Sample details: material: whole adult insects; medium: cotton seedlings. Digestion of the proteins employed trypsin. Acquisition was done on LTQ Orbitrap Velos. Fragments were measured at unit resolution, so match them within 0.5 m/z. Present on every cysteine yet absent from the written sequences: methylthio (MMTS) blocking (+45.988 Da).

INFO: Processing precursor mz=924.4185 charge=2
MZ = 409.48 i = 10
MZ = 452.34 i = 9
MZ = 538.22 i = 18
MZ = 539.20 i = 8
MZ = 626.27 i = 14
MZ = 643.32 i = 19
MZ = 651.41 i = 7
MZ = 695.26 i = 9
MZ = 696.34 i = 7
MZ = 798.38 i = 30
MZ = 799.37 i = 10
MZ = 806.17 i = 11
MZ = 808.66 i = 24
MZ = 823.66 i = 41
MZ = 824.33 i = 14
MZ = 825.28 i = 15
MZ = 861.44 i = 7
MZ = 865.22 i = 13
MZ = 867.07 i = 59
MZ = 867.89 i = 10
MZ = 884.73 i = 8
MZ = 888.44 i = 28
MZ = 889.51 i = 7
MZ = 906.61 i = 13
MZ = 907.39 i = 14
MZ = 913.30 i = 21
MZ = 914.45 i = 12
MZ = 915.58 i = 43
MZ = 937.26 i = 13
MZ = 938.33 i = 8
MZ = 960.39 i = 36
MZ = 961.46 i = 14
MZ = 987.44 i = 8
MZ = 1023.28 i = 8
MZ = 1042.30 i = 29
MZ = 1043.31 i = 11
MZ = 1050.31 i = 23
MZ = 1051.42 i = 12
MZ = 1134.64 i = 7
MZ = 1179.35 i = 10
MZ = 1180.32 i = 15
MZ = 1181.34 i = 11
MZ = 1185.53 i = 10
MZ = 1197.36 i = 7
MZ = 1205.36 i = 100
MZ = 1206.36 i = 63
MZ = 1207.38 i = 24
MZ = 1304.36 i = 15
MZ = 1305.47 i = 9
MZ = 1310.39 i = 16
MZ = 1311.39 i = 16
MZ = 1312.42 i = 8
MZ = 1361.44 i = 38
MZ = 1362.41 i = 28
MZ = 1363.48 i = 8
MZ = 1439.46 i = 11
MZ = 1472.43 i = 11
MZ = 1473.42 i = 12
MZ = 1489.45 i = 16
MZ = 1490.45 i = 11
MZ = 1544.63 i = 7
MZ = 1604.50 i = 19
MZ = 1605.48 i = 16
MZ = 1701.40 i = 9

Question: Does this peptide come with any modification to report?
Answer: No modifications to list.

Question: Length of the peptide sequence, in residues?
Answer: 15 residues.

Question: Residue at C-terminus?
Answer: Residue: lysine (K).

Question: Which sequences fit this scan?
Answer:
1. DKDQGVYEDFIECLK, probability 90%

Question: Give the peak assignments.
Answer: 538.22 (y4); 539.20 (y4 isotope); 626.27 (b6-NH3); 643.32 (b6); 651.41 (y5); 798.38 (y6); 799.37 (y6 isotope); 806.17 (b7); 867.07 (y14++); 913.30 (y7); 914.45 (y7 isotope); 915.58 (precursor-H2O++); 1042.30 (y8); 1043.31 (y8 isotope); 1050.31 (b9); 1051.42 (b9 isotope); 1179.35 (b10-H2O); 1180.32 (b10-NH3); 1181.34 (b10-NH3 isotope); 1197.36 (b10); 1205.36 (y9); 1206.36 (y9 isotope); 1304.36 (y10); 1305.47 (y10 isotope); 1310.39 (b11); 1311.39 (b11 isotope); 1361.44 (y11); 1362.41 (y11 isotope); 1439.46 (b12); 1472.43 (y12-NH3); 1473.42 (y12-NH3 isotope); 1489.45 (y12); 1490.45 (y12 isotope); 1604.50 (y13); 1605.48 (y13 isotope); 1701.40 (b14)

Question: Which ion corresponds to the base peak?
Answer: The peak at m/z 1205.36 comes from y9, that is, the last 9 residues (YEDFIECLK), charge 1+.

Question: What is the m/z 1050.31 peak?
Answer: You are looking at b9 at m/z 1050.31, which corresponds to the first 9 residues (DKDQGVYED), charge 1+.

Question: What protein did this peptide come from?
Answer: Myosin light chain alkali (BEMITA_LOCUS13167, A0A9P0AHW2), residues 47 to 61.

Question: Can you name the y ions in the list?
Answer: y4, y5, y6, y7, y8, y9, y10, y11, y12, y13 and y14.